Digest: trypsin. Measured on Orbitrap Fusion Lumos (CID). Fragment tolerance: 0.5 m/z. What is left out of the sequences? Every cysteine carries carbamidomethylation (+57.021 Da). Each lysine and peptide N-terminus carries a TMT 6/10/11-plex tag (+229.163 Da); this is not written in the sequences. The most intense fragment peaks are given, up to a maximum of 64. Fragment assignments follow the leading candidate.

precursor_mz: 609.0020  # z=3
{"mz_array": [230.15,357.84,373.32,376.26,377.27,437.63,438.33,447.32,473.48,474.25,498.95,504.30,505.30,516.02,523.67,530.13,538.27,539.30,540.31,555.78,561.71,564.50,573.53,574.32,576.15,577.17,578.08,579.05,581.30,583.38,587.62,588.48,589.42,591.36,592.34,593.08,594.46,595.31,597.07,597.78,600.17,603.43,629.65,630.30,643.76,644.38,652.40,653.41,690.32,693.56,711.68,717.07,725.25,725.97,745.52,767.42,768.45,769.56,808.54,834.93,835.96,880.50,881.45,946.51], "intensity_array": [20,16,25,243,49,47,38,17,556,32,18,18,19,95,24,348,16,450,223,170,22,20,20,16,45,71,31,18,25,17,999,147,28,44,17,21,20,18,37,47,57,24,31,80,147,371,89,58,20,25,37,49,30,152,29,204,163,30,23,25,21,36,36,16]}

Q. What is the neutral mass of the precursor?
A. It is 1823.984 Da, since (m/z − 1.00728) × 3 gives that value.

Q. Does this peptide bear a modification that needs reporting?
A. No, nothing to report.

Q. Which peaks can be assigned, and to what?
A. 376.26 = y1 +K | 539.30 = y2 +Y | 652.40 = y3 +I | 767.42 = y4 +D | 880.50 = y5 +I | 745.52 = b4 | 373.32 = b4²⁺ | 473.48 = b6²⁺ +EA | 530.13 = b7²⁺ +I | 587.62 = b8²⁺ +D | 643.76 = b9²⁺ +I | 377.27 = y1+i

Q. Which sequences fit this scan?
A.
- SHYQEAIDIYK - firm, 99%

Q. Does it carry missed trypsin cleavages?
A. No, none.

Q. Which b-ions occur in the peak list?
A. b4, b6, b7, b8 and b9.